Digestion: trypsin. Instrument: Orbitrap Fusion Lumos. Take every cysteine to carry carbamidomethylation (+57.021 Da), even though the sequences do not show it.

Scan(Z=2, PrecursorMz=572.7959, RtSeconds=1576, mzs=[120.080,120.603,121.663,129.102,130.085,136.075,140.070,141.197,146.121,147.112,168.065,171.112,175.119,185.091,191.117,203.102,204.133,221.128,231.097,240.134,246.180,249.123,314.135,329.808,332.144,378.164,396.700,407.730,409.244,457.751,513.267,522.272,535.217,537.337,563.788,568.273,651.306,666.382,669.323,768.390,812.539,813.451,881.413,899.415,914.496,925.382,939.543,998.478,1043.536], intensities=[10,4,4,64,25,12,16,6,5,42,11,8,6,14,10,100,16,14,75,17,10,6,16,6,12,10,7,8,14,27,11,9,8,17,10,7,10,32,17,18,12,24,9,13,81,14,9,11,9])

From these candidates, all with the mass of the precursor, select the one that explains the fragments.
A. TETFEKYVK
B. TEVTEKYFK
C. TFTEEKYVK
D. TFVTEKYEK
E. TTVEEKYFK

A; TETFEKYVK.

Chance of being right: 0.99
What each peak is: y1 147.112 | y2 246.180 | y3 409.244 | y4 537.337 | y5 666.382 | y6 813.451 | y7 914.496 | y7++ 457.751 | y8 1043.536 | y8++ 522.272 | b2 231.097 | b3 332.144 | b7 899.415 | b8 998.478 | y1-H2O 129.102 | y1-NH3 130.085 | y8-H2O++ 513.267 | b3-H2O 314.135 | b7-H2O 881.413 | a2 203.102 | precursor-H2O++ 563.788 | int TF-CO 221.128 | int TF 249.123 | int ETF 378.164 | int FEKY 568.273 | F immonium 120.080 | Y immonium 136.075